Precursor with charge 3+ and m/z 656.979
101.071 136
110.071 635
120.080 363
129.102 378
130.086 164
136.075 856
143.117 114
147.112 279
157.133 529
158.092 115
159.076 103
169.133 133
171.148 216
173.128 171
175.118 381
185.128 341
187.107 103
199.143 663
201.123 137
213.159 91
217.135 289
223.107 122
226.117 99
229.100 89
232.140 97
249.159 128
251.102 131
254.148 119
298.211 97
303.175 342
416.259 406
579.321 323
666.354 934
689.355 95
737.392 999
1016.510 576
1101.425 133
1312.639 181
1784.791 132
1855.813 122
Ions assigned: 175.12 -> y1, 232.14 -> y2, 303.18 -> y3, 416.26 -> y4, 579.32 -> y5, 666.35 -> y6, 737.39 -> y7, 1784.79 -> y17, 1855.81 -> y18, 185.13 -> b2, 158.09 -> y1-17, 1101.43 -> b11-18, 157.13 -> a2, 159.08 -> int. AS, 173.13 -> int. SL-28, 201.12 -> int. SL, 223.11 -> int. SY-28, 251.10 -> int. SY, 110.07 -> immonium H, 136.08 -> immonium Y
Top hit: LAGEYHGSGC(+57.02)SLASYIAGR [confident]
Elemental formula: C84H129N25O28S; Calculated mass: 1967.9160 Da; Matched intensity: 62%; Cleavages seen: 9 of 18; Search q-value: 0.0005

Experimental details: The peptides come from proteins digested with trypsin. Instrument used: Q Exactive. Processing: isotope clusters collapsed and converted to charge 1; other peaks left as measured.